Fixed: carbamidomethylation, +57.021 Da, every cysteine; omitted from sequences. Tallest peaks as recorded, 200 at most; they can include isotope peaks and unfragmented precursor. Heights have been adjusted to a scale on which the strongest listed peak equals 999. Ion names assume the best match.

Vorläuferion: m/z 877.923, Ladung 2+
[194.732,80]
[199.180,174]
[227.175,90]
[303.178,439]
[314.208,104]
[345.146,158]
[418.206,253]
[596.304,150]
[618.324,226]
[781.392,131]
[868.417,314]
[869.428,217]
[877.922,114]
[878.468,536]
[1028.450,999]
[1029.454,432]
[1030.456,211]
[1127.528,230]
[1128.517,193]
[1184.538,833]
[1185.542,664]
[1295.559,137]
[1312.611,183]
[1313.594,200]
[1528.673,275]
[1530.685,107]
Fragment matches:
  199.180 a(2)
  227.175 b(2)
  303.178 y(2)
  314.208 b(3)
  418.206 y(3)
  618.324 y(5)
  781.392 y(6)
  868.417 y(7)
  869.428 y(7) 13C
  877.922 precursor^2
  1028.450 y(8)
  1029.454 y(8) 13C
  1030.456 y(8) 13C2
  1184.538 y(10)
  1185.542 y(10) 13C
  1528.673 y(13)
Best match: LLSEQGVCSYTVDQR, 99%
PTMs: only the fixed ones | Share of listed intensity explained: 73% | Organism: Ferrimicrobium acidiphilum | Precursor neutral mass: 1753.831 Da | Residues whose order the peaks leave open: E4-Q5, G6-V7, T11-V12, Q14-R15

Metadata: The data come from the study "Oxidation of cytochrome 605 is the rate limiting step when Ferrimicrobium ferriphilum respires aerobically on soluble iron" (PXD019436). Sample source (organism): Ferrimicrobium acidiphilum DSM 19497. The proteins were cleaved with trypsin. Instrument and fragmentation method: Orbitrap Fusion, HCD.